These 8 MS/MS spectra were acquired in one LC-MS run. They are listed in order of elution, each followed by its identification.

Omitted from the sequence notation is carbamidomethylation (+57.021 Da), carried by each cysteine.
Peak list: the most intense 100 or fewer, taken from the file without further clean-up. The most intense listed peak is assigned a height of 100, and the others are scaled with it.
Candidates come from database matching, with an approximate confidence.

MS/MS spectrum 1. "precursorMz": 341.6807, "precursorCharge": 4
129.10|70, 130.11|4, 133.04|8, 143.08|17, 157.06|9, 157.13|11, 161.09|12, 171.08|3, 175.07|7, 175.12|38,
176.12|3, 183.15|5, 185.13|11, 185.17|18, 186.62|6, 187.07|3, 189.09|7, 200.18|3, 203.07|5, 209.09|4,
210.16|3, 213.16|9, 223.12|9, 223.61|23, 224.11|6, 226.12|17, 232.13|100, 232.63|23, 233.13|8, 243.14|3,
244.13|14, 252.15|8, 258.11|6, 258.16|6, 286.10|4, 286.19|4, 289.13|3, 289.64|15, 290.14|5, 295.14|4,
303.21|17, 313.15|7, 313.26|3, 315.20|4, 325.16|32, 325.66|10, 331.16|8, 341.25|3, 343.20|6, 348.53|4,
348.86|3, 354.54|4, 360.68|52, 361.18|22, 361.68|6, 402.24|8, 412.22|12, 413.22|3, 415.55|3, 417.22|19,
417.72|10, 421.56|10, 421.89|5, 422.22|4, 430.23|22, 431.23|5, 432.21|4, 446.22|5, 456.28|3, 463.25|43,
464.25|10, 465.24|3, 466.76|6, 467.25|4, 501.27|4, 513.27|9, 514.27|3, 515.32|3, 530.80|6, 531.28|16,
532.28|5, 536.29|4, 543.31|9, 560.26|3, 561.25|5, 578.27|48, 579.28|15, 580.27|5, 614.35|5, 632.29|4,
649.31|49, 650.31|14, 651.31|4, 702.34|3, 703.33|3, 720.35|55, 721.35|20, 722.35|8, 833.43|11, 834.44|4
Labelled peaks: 175.12 y1 +R, 303.21 y2 +K, 463.25 y3 +C, 232.13 y3++, 578.27 y4 +D, 289.64 y4++, 649.31 y5 +A, 325.16 y5++, 720.35 y6 +A, 360.68 y6++, 833.43 y7 +I, 417.22 y7++, 466.76 y8++ +V, 530.80 y9++ +K, 421.56 y11+++ +SD, 189.09 b2 +TS, 432.21 b4 +DK, 531.28 b5 +V, 286.19 y2-NH3, 446.22 y3-NH3, 223.61 y3-NH3++, 560.26 y4-H2O, 561.25 y4-NH3, 632.29 y5-NH3, 702.34 y6-H2O, 703.33 y6-NH3, 171.08 b2-H2O, 286.10 b3-H2O, 513.27 b5-H2O, 161.09 a2, 143.08 int(AA), 157.13 int(IA-CO), 175.07 int(SD-CO), 185.13 int(IA), 185.17 int(VI-CO), 187.07 int(AD), 203.07 int(SD), 213.16 int(VI), 244.13 int(DK), 258.11 int(AAD), 289.13 int(CK), 313.15 int(SDK-H2O), 331.16 int(SDK), 341.25 int(KVI), 343.20 int(DKV), 430.23 int(SDKV), 456.28 int(DKVI), 133.04 immonium C(cam), 176.12 y1 M+1, 224.11 y3-NH3++ M+1, 232.63 y3++ M+1, 290.14 y4++ M+1, 325.66 y5++ M+1, 361.18 y6++ M+1, 361.68 y6++ M+2, 417.72 y7++ M+1, 421.89 y11+++ M+1, 422.22 y11+++ M+2, 431.23 int(SDKV) M+1, 464.25 y3 M+1, 467.25 y8++ M+1, 514.27 b5-H2O M+1, 532.28 b5 M+1, 579.28 y4 M+1, 650.31 y5 M+1, 651.31 y5 M+2, 721.35 y6 M+1, 722.35 y6 M+2, 834.44 y7 M+1
Interpretation: TSDKVIAADCKR, 99%
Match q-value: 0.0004

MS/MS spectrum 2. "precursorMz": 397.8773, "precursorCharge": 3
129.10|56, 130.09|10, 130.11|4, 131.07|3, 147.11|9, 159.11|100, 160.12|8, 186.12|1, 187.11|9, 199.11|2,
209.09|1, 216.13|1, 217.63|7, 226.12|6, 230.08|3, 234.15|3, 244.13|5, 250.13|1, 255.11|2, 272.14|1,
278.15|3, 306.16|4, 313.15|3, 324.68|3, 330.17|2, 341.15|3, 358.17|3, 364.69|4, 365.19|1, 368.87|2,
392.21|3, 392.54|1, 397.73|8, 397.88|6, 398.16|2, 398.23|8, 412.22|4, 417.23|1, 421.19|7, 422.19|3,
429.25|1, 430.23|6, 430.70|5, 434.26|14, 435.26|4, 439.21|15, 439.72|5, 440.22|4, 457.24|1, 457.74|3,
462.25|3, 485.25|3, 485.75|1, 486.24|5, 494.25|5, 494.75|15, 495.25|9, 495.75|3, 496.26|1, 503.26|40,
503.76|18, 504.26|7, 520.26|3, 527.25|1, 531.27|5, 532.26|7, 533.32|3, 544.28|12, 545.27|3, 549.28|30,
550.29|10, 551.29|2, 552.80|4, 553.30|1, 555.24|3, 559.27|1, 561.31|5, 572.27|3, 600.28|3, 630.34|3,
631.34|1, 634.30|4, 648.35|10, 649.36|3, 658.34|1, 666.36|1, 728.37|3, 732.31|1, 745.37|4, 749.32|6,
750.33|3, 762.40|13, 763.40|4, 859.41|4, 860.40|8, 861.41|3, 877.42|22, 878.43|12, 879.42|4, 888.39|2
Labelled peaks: 147.11 y1 +K, 278.15 y2 +M, 434.26 y3 +R, 217.63 y3++, 549.28 y4 +D, 648.35 y5 +V, 324.68 y5++, 762.40 y6 +N, 877.42 y7 +D, 439.21 y7++, 503.26 y8++ +K, 552.80 y9++ +V, 368.87 y9+++, 187.11 b2 +SV, 430.23 b4 +KD, 544.28 b5 +N, 457.74 b8++ +VDR, 129.10 y1-H2O, 130.09 y1-NH3, 417.23 y3-NH3, 531.27 y4-H2O, 532.26 y4-NH3, 630.34 y5-H2O, 745.37 y6-NH3, 859.41 y7-H2O, 860.40 y7-NH3, 430.70 y7-NH3++, 494.25 y8-H2O++, 494.75 y8-NH3++, 412.22 b4-H2O, 527.25 b5-NH3, 159.11 a2, 397.88 precursor+++, 216.13 int(KD-CO), 230.08 int(DN), 244.13 int(KD), 272.14 int(DR), 358.17 int(KDN), 457.24 int(VKDN), 485.25 int(NVDR), 130.11 y1-H2O M+1, 160.12 a2 M+1, 435.26 y3 M+1, 439.72 y7++ M+1, 440.22 y7++ M+2, 495.25 y8-NH3++ M+1, 495.75 y8-NH3++ M+2, 496.26 y8-NH3++ M+3, 503.76 y8++ M+1, 504.26 y8++ M+2, 550.29 y4 M+1, 551.29 y4 M+2, 553.30 y9++ M+1, 649.36 y5 M+1, 763.40 y6 M+1, 861.41 y7-NH3 M+1, 878.43 y7 M+1, 879.42 y7 M+2
Interpretation: SVKDNVDRMK, 99%
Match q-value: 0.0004

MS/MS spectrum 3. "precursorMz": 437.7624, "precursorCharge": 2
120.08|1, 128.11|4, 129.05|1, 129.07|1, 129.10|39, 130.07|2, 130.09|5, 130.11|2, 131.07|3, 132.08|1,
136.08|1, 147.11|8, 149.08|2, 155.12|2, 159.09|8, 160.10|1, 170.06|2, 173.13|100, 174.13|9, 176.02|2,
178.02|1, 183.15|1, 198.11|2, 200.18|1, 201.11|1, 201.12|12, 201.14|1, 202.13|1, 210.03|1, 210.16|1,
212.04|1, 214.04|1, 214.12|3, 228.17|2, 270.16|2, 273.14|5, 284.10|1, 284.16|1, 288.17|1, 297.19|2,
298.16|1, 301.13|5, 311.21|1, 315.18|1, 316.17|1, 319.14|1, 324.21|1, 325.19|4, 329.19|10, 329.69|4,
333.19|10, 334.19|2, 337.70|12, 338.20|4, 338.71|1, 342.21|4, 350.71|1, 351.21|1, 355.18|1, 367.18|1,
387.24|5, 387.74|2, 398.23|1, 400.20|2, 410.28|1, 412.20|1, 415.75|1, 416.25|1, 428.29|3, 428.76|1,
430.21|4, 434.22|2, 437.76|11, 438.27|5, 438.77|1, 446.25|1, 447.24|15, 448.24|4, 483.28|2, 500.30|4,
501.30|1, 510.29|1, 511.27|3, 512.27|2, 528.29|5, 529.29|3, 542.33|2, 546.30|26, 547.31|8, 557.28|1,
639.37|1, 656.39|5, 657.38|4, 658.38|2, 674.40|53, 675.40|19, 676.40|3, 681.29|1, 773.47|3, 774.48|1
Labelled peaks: 147.11 y1 +K, 333.19 y2 +W, 447.24 y3 +N, 546.30 y4 +V, 674.40 y5 +K, 337.70 y5++, 773.47 y6 +V, 387.24 y6++, 201.12 b2 +TV, 428.29 b4 +KV, 542.33 b5 +N, 129.10 y1-H2O, 130.09 y1-NH3, 315.18 y2-H2O, 316.17 y2-NH3, 430.21 y3-NH3, 528.29 y4-H2O, 657.38 y5-NH3, 329.19 y5-NH3++, 311.21 b3-H2O, 410.28 b4-H2O, 173.13 a2, 428.76 precursor-H2O++, 437.76 precursor++, 200.18 int(VK-CO), 214.12 int(VN), 228.17 int(VK), 273.14 int(NW-CO), 301.13 int(NW), 342.21 int(KVN), 400.20 int(VNW), 159.09 immonium W, 130.11 y1-H2O M+1, 160.10 immonium W M+1, 174.13 a2 M+1, 202.13 b2 M+1, 329.69 y5-NH3++ M+1, 334.19 y2 M+1, 338.20 y5++ M+1, 338.71 y5++ M+2, 387.74 y6++ M+1, 448.24 y3 M+1, 547.31 y4 M+1, 658.38 y5-NH3 M+1, 675.40 y5 M+1, 676.40 y5 M+2
Interpretation: TVKVNWK, 99%
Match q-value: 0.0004

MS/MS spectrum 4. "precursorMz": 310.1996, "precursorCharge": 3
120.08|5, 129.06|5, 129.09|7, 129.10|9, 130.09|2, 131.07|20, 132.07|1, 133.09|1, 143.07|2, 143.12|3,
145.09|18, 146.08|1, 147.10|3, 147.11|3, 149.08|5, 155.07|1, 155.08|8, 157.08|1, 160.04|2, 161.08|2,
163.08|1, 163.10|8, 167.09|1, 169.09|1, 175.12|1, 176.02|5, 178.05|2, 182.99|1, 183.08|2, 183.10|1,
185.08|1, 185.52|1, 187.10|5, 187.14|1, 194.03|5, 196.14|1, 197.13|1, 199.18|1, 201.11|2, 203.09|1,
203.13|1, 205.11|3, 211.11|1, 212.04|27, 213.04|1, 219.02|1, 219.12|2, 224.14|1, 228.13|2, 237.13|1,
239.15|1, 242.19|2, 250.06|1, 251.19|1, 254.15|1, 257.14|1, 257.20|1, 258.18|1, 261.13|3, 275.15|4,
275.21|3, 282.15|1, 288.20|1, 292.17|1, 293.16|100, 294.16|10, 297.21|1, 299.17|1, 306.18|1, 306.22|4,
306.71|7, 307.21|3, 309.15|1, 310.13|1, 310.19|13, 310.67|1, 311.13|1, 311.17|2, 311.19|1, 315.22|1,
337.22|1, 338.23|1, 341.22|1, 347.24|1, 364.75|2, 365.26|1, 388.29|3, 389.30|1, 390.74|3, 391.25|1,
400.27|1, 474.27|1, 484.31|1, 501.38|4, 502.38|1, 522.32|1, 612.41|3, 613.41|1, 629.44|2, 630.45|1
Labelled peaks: 147.11 y1 +K, 275.21 y2 +K, 388.29 y3 +L, 501.38 y4 +L, 251.19 y4++, 629.44 y5 +Q, 315.22 y5++, 364.75 y6++ +V, 400.27 y7++ +A, 129.10 y1-H2O, 130.09 y1-NH3, 257.20 y2-H2O, 258.18 y2-NH3, 612.41 y5-NH3, 306.71 y5-NH3++, 183.08 b2-H2O, 282.15 b3-H2O, 307.21 y5-NH3++ M+1, 365.26 y6++ M+1, 389.30 y3 M+1, 502.38 y4 M+1, 613.41 y5-NH3 M+1, 630.45 y5 M+1
Interpretation: EAVQLLKK, 90%
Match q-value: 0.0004

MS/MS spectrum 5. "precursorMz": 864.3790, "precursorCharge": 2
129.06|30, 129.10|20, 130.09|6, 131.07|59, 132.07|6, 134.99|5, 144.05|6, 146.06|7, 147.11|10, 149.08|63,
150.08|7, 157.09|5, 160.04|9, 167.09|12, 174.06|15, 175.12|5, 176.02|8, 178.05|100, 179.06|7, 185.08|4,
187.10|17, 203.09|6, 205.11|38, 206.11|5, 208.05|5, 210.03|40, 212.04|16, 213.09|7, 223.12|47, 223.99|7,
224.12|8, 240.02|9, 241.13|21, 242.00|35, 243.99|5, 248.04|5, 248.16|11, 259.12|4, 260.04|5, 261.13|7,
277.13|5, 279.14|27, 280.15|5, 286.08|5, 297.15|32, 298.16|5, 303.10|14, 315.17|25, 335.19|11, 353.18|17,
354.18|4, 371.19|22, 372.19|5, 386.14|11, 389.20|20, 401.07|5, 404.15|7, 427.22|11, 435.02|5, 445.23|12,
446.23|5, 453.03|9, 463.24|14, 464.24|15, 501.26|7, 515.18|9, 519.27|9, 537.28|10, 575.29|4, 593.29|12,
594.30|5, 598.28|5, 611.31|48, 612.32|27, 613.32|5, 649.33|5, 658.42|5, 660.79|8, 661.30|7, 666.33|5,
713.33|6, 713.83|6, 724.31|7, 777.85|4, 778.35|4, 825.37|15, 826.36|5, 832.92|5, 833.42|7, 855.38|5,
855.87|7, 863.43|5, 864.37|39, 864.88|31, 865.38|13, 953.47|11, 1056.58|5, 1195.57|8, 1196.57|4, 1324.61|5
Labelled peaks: 147.11 y1 +K, 248.16 y2 +T, 335.19 y3 +S, 464.24 y4 +E, 724.31 y6 +ME, 825.37 y7 +T, 953.47 y8 +K, 1195.57 y10 +NQ, 598.28 y10++, 1324.61 y11 +E, 713.33 y12++ +T, 777.85 y13++ +E, 174.06 b1 +[Acetyl]-M, 303.10 b2 +E, 404.15 b3 +T, 129.10 y1-H2O, 130.09 y1-NH3, 446.23 y4-H2O, 386.14 b3-H2O, 515.18 b4-H2O, 146.06 a1, 855.38 precursor-H2O++, 855.87 precursor-NH3++, 864.37 precursor++, 713.83 y12++ M+1, 778.35 y13++ M+1, 826.36 y7 M+1, 864.88 precursor++ M+1, 865.38 precursor++ M+2, 1196.57 y10 M+1
Interpretation: [Acetyl]-METENQKTMEESTK, 99%
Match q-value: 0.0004

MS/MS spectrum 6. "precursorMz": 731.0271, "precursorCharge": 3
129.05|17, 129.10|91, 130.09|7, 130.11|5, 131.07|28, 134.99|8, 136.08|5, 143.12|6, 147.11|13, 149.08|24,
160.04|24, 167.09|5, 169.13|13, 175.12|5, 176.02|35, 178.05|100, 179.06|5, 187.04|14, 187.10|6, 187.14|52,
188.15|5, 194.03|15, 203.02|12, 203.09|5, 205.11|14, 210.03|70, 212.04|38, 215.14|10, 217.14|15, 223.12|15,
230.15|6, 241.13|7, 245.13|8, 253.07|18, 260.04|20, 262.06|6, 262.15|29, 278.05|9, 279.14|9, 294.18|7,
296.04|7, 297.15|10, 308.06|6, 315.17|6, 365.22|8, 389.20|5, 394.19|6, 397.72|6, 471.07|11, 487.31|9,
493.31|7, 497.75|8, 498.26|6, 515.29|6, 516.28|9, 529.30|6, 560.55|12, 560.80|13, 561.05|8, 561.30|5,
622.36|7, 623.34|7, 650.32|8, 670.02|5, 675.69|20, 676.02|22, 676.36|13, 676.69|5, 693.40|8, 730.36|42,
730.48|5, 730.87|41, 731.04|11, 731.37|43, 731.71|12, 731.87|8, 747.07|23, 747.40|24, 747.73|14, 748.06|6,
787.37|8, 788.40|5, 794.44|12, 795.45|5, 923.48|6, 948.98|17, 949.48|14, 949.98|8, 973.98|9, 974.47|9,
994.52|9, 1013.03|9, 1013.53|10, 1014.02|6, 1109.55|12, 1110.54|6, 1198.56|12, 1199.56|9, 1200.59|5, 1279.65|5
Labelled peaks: 147.11 y1 +K, 650.32 y5, 787.37 y6 +H, 394.19 y6++, 973.98 y16++, 245.13 b2 +LM, 129.10 y1-H2O, 130.09 y1-NH3, 230.15 y2-H2O, 217.14 a2, 130.11 y1-H2O M+1, 974.47 y16++ M+1
Interpretation: LMLMSRNEEATKHLECTK, 90%
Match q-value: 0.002

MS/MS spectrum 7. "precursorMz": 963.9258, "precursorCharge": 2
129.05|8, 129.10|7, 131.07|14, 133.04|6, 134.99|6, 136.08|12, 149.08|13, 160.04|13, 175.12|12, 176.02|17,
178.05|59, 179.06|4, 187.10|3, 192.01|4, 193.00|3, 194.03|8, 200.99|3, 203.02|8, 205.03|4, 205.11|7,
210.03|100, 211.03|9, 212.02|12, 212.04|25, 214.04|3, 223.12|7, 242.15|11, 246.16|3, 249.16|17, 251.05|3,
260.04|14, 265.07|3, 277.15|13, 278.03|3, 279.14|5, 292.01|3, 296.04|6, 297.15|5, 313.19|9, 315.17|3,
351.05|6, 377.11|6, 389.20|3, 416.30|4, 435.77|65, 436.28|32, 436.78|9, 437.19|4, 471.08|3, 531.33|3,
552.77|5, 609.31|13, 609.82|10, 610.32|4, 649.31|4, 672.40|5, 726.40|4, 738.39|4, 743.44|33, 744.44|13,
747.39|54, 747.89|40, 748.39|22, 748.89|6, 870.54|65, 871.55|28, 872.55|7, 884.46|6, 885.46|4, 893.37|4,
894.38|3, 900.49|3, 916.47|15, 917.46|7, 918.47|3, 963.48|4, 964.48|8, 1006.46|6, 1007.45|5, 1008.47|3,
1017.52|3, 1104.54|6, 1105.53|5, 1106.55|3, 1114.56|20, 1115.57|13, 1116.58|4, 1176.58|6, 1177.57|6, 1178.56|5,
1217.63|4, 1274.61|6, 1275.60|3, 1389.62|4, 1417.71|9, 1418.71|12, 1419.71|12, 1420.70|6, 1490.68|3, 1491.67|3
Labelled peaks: 175.12 y1 +R, 246.16 y2 +A, 916.47 y8, 1017.52 y9 +T, 1114.56 y10 +P, 1274.61 y11 +C, 1389.62 y12 +D, 1490.68 y13 +T, 277.15 b2 +YL, 437.19 b3 +C, 249.16 a2, 133.04 immonium C(cam), 136.08 immonium Y, 1115.57 y10 M+1, 1116.58 y10 M+2
Interpretation: YLCTDCPTPSQCVVAR, 90%
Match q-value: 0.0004

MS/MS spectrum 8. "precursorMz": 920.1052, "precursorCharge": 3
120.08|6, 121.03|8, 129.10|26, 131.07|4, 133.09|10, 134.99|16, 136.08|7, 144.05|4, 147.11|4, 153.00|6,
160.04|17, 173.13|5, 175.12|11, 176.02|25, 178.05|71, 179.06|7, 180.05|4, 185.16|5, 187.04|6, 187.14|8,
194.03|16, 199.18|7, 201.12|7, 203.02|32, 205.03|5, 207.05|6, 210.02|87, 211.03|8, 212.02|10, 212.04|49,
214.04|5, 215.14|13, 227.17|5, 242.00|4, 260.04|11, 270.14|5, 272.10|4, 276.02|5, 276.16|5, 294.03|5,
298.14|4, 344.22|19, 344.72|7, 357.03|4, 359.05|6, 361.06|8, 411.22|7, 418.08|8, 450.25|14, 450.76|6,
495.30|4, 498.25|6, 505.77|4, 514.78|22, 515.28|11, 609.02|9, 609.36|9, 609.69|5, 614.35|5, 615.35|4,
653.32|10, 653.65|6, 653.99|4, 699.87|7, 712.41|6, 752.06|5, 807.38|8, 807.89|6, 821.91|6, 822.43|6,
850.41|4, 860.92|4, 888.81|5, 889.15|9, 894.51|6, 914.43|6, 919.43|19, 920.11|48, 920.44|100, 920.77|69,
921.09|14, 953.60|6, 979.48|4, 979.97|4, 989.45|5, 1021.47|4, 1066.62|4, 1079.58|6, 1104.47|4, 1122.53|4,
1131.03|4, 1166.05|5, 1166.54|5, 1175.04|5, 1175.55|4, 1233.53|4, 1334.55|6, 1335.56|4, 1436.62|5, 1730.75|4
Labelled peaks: 175.12 y1 +R, 344.22 y6++, 450.25 y8++ +PD, 514.78 y9++ +E, 699.87 y12++ +RVD, 821.91 y14++ +ED, 979.48 y17++ +SLD, 1131.03 y20++ +STD, 298.14 b3 +[Gln->pyro-Glu]-QVS, 411.22 b4 +L, 498.25 b5 +S, 1730.75 b16, 505.77 y9-H2O++, 1122.53 y20-NH3++, 270.14 a3, 920.11 precursor+++, 344.72 y6++ M+1, 450.76 y8++ M+1, 515.28 y9++ M+1, 920.44 precursor+++ M+1, 920.77 precursor+++ M+2, 979.97 y17++ M+1
Interpretation: [Gln->pyro-Glu]-QVSLSSTDSLDEDRVDEPDVLGSRR, 90%
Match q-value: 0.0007

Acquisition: organism=Mus musculus. The study asks how the NMD endonuclease SMG6 acts in male germ cells and whether it links to the chromatoid body and the piRNA pathway. Testis lysates from adult mice were immunoprecipitated with anti-SMG6, anti-SMG7 or rabbit IgG control, and the bound proteins were identified by mass spectrometry. Proteins were digested with trypsin. Peptides were fragmented with HCD and the spectra were recorded on LTQ Orbitrap Elite.